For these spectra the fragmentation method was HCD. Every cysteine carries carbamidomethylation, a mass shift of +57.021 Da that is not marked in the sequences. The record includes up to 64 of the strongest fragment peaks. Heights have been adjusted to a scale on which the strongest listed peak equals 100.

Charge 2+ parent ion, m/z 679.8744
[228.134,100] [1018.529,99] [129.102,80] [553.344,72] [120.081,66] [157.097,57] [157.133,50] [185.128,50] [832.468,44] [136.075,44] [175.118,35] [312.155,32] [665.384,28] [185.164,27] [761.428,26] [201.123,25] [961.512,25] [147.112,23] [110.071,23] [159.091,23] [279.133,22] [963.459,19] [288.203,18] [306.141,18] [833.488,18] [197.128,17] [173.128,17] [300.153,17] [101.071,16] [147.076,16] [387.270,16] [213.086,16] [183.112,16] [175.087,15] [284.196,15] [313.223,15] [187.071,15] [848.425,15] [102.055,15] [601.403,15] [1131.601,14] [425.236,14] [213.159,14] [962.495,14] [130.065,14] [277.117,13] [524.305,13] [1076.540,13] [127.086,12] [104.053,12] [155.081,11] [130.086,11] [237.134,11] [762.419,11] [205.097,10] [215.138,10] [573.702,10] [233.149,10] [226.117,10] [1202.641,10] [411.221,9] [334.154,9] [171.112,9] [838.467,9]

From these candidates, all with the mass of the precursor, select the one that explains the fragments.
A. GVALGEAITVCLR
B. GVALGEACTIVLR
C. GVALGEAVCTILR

Answer: B, GVALGEACTIVLR.

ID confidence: 99%
Peak labels: 228.134: b3, 1018.529: y9, 129.102: a2, 157.097: b2, 832.468: y7, 175.118: y1, 761.428: y6, 961.512: y8, 288.203: y2, 300.153: LGE internal, 387.270: y3, 284.196: VAL internal, 102.055: imm. E, 601.403: y5, 1131.601: y10, 1202.641: y11